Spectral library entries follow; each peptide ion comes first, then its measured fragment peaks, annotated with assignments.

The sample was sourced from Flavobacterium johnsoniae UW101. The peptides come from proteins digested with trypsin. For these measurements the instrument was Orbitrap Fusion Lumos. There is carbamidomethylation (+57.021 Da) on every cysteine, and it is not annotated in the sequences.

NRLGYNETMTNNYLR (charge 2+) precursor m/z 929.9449
921.4321(999) [p-NH3²⁺] | 175.1182(406) [y1] | 254.1239(359) [b2-NH3] | 1475.6488(358) [y12]
908.4315(316) | 1012.4859(312) [y8] | 1588.7352(281) [y13] | 912.4326(238)
1255.5662(227) [y10] | 907.9329(219) | 912.9223(213) | 1141.5304(183) [y9]
1079.4851(153) [b9] | 1408.6266(150) [b12] | 424.2285(142) [b4-NH3] | 1685.7633(132)
780.3904(131) [y6] | 271.1506(115) [b2] | 1571.6788(112) [b13] | 864.4086(111) [y14-NH3²⁺]
911.4379(109) [y7] | 1657.7645(102) | 920.9452(101) [p-H2O²⁺] | 1656.7816(99)
598.2506(97) | 1418.6212(92) [y11] | 267.5824(85) | 364.1563(82)
524.7934(79) | 191.4933(73) | 168.1113(72) | 179.2002(71)
400.4036(70) | 160.1227(70) | 162.5795(67) | 202.9063(66)
Probability: 99%

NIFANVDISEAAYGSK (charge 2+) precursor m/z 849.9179
200.1393(999) [a2] | 228.1342(532) [b2] | 1040.4886(419) [y10] | 1321.6577(345)
596.3040(267) [y6] | 812.3807(257) [y8] | 375.2021(235) [b3] | 454.2316(222) [y4]
1139.5542(207) [y11] | 1253.5967(195) [y12] | 291.1662(193) [y3] | 1325.6387(166) [y13+i]
1324.6394(158) [y13] | 725.3452(153) [y7] | 178.2180(150) | 925.4611(149) [y9]
333.1556(138) [int(FAN)] | 1472.6799(113) | 278.1136(110) | 486.3030(108)
1471.7059(104) [y14] | 261.0866(103) | 155.1176(100) | 715.4629(93)
548.8485(90) | 845.9534(88) | 183.1126(87) | 225.3681(83)
182.4370(67) | 147.3015(62) | 142.6002(61)
Probability: 99%

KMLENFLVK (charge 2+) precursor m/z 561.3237
129.1020(999) [y1-H2O] | 862.5037(611) [y7] | 993.5438(590) [y8] | 331.2091(580)
147.1126(395) [y1] | 551.8221(327) | 246.1812(265) [y2] | 175.1189(248)
620.3787(204) [y5] | 763.3810(194) [b6] | 130.0860(191) [y1-NH3] | 398.2038(182)
876.4658(179) [b7] | 120.0805(170) [immonium F] | 749.4188(160) [y6] | 617.3262(152)
746.3560(147) [b6-NH3] | 149.1416(142) | 136.0756(121) | 255.1459(114)
504.2480(113) [int(LENF)] | 329.1457(111) | 975.5316(111) [b8] | 848.4957(110)
604.3199(106) | 261.0908(104) | 552.8084(99) [p-NH3²⁺] | 225.1060(95)
616.3137(93) [b5] | 359.2652(92) [y3] | 717.4008(83) | 781.1083(81)
734.4520(79) | 385.2198(79) | 963.5687(78) | 110.0710(77)
260.1424(68) [b2] | 230.0771(67) | 735.4327(67) | 243.1158(64) [b2-NH3]
227.7636(64) | 215.1219(64) | 447.1488(63) | 237.1245(61)
202.9108(60) | 237.4186(60) | 198.7529(59) | 165.6514(55)
162.7171(49) | 159.5070(49) | 150.2912(48) | 114.9497(47)
120.6309(42) | 114.2790(41) | 108.3282(38)
Probability: 99%

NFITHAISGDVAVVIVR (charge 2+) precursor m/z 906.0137
1198.7142(999) [y12] | 1127.6779(935) [y11] | 1014.5942(845) [y10] | 1335.7759(406) [y13]
234.1239(389) [a2] | 1436.8228(336) [y14] | 262.1180(327) [b2] | 375.2028(302) [b3]
927.5646(249) [y9] | 755.5137(234) [y7] | 209.1031(206) [int(HA)] | 175.1187(196) [y1]
1134.8591(183) | 656.3535(180) | 588.5515(162) | 1747.5304(159)
1349.8877(155) | 1591.2384(143) | 277.8252(130) | 270.1814(128) [int(VAV)]
517.6263(125) | 264.2665(124) | 194.9354(122) | 230.6688(120)
232.5420(117) | 417.0176(116) | 190.3065(113) | 172.3867(111)
178.7475(109) | 160.1946(100)
Probability: 99%